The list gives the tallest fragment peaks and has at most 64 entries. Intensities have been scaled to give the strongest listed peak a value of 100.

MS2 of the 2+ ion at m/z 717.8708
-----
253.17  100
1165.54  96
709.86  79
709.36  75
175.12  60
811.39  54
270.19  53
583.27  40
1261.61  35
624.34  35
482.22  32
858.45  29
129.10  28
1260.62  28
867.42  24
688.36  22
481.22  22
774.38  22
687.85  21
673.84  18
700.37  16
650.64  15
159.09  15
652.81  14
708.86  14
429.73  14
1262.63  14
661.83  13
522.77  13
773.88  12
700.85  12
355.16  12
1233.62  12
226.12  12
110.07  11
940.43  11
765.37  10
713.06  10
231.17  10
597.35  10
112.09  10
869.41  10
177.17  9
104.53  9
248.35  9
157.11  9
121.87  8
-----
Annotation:
175.12,y1 +R
811.39,y6
940.43,y7 +E
1165.54,y9 +PQ
583.27,y9++
270.19,b2 +LR
624.34,b5 +PQE
858.45,b7 +PH
429.73,b7++
522.77,b8++ +W
1260.62,b10 +SE
157.11,y1-H2O
652.81,y10-NH3++
253.17,b2-NH3
708.86,parent-H2O++
709.36,parent-NH3++
226.12,int. PQ
355.16,int. PQE
110.07,Imm-H
112.09,Imm-R-NH3
159.09,Imm-W
709.86,parent-NH3++ isotope
1261.61,b10 isotope
Matches:
#1 LRPQEPHWSER [99%]
PTMs: none; Elemental formula: C63H95N21O18; Calculated monoisotopic mass: 1433.7164 Da; Bond coverage: 6 of 10; Precursor neutral mass: 1433.727 Da; Order not shown by the fragments: L1-R2, P3-Q4, P6-H7, S9-E10

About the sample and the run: Source species: Acididesulfobacillus acetoxydans. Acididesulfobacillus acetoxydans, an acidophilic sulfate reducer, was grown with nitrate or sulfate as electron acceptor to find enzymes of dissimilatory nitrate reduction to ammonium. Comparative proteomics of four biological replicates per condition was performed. The sample: strain: DSM 29876; material: cells; medium: anoxic basal medium with glycerol and yeast extract; time: mid-exponential phase; treatment: sulfate as electron acceptor (20 mM sulfate). For digestion, trypsin was used. The instrument was Orbitrap Exploris 480, and the fragmentation method was HCD.